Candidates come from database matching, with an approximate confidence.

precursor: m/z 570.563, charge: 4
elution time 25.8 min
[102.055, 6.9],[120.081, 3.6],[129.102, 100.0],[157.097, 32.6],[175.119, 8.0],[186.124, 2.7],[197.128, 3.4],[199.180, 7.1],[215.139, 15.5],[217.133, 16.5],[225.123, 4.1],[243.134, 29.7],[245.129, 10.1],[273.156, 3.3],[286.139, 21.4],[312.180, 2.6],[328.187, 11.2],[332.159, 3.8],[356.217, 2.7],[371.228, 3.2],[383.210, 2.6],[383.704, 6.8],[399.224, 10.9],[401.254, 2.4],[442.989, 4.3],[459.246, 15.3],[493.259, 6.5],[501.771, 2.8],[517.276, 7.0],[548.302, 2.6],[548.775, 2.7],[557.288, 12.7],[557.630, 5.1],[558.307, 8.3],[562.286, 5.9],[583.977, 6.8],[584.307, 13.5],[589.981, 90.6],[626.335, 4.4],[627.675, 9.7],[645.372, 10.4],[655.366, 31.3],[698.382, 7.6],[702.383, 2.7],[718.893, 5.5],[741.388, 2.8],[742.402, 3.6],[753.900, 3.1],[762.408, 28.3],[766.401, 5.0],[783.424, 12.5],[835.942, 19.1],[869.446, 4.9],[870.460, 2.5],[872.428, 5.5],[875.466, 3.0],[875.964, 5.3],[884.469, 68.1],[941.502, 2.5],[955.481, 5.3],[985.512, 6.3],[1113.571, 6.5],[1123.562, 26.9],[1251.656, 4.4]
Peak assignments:
y1 +R	175.12
y2 +H	312.18
y3 +F	459.25
y5 +PV	655.37
y5++	328.19
y6 +Q	783.42
y8 +GD	955.48
y10 +PA	1123.56
y10++	562.29
y11 +K	1251.66
y11++	626.34
y13++ +GK	718.89
y14++ +S	762.41
y15++ +F	835.94
y15+++	557.63
y16++ +P	884.47
y16+++	589.98
y17+++ +I	627.68
b2 +GV	157.10
b3 +E	286.14
b4 +L	399.22
b20+++	702.38
y6-NH3	766.40
y6-NH3++	383.70
y14-NH3++	753.90
y16-H2O++	875.47
y16-NH3++	875.96
a2	129.10
a4	371.23
internal GK	186.12
internal PV	197.13
internal EL-CO	215.14
internal PF-CO	217.13
internal EL-H2O	225.12
internal EL	243.13
internal PF	245.13
internal SGK	273.16
internal PFS	332.16
internal ELI	356.22
internal PFSGK	517.28
internal PFSGKK	645.37
Imm-E	102.06
Imm-F	120.08
Suggested sequence: GVELIPFSGKKPAGDQPVFHR
Chance of being right: 0.50
Close rivals: GVELLPFSGKKPAGDQPVFHR (0.50)
The I/L forms fit the peaks equally well.

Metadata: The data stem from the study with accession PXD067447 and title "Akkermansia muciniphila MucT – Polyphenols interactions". The specimen is from Akkermansia muciniphila ATCC BAA-835. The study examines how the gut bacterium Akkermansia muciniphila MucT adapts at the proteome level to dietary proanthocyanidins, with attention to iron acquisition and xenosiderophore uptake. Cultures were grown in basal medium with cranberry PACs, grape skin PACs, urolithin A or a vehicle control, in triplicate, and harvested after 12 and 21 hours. Experimental condition: strain: MucT (ATCC BAA-835); material: cells; medium: basal medium; treatment: vehicle control; time: 21 h. The proteins were cleaved with trypsin. Acquisition: HCD on Orbitrap Exploris 480.